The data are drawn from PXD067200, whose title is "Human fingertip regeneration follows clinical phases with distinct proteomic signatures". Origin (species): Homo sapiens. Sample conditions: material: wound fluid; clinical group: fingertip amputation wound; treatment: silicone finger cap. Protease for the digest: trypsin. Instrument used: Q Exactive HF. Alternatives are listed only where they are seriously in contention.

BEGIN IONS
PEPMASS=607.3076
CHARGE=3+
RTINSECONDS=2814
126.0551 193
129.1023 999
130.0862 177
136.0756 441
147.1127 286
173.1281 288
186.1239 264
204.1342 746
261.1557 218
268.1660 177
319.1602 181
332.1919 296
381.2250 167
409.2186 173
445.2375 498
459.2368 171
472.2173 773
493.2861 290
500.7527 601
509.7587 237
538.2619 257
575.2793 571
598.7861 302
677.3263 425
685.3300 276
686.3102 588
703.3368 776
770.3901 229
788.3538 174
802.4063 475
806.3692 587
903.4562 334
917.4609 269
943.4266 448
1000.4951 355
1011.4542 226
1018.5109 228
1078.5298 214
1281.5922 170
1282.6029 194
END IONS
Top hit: VK[+57.0215]AHYGGFTVQNEANK (confidence 0.45); else VKAH[+57.0215]YGGFTVQNEANK (confidence 0.15); else [+57.0215]-VKAHYGGFTVQNEANK (confidence 0.10)
The site of the modification is ambiguous.
Ions assigned for the first candidate: 129.1023 = y1-H2O; 703.3368 = y6; 500.7527 = b9-H2O++; 686.3102 = y6-NH3; 575.2793 = y5; 802.4063 = y7; 136.0756 = immonium Y; 1000.4951 = b9-H2O; 903.4562 = y8; 332.1919 = y3; 493.2861 = b4; 147.1127 = y1; 685.3300 = y6-H2O; 917.4609 = b8; 509.7587 = b9++; 770.3901 = b7; 1018.5109 = b9; 261.1557 = y2; 130.0862 = y1-NH3; 268.1660 = b2-NH3; 459.2368 = b8++